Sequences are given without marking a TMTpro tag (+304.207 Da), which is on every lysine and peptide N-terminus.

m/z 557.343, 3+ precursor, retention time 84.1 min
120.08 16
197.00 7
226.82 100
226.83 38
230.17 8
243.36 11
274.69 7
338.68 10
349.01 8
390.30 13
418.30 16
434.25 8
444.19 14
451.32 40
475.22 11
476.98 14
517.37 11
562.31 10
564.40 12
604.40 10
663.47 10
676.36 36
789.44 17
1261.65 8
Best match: EQNIFAVLK [99%]
Mods: only the fixed ones
Bond coverage: 7 of 8
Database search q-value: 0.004
Residues whose order the peaks leave open: F5-A6
Assignments: 451.32: y1, 564.40: y2, 663.47: y3, 434.25: b1, 562.31: b2, 676.36: b3, 789.44: b4, 120.08: immonium F

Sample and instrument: Digestion was done with trypsin. For these measurements the instrument was Orbitrap Fusion Lumos.